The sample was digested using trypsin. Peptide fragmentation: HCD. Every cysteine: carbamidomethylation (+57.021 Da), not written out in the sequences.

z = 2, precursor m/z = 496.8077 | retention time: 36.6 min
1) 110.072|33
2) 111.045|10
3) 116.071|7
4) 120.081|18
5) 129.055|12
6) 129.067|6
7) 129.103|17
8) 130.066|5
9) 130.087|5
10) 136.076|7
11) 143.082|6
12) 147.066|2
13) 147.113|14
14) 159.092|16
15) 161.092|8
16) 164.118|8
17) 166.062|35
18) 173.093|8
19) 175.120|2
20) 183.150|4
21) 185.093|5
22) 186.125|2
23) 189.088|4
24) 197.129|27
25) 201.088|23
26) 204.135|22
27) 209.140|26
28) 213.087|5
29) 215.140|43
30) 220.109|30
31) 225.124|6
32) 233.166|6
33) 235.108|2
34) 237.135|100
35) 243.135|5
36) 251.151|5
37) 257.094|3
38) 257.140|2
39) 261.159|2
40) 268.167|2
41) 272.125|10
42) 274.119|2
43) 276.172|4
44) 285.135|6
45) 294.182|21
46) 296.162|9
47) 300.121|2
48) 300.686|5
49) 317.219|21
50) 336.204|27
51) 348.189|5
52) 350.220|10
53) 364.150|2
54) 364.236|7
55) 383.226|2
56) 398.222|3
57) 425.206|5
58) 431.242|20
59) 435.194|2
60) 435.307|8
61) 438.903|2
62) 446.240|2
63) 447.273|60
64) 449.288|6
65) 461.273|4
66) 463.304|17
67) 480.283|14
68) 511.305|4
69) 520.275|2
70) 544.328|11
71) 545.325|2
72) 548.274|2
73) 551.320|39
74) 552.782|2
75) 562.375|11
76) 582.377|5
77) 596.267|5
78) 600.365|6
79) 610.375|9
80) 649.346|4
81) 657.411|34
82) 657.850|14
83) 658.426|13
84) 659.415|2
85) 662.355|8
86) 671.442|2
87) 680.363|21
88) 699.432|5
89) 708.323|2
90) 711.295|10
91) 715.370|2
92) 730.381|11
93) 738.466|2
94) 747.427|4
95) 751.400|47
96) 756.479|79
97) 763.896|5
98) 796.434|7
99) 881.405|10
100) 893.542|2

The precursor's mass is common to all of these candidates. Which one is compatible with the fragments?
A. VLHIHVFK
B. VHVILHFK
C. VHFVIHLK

Choose B, VHVILHFK. Series b and y, matched ions: 9 for A, 14 for B and 5 for C.

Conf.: 0.99
Fragment matches:
ion	m/z
y1	147.113
y2	294.182
y3	431.242
y4	544.328
y5	657.411
y6	756.479
y7	893.542
y7 2+	447.273
b2	237.135
b3	336.204
b4	449.288
b5	562.375
b6	699.432
b6 2+	350.220
y1-H2O	129.103
y1-NH3	130.087
y2-H2O	276.172
a2	209.140
internal LH	251.151
internal HF-CO	257.140
internal HF	285.135
internal ILH	364.236
internal LHF	398.222
internal HVIL	463.304
internal ILHF	511.305
Imm-H	110.072
Imm-F	120.081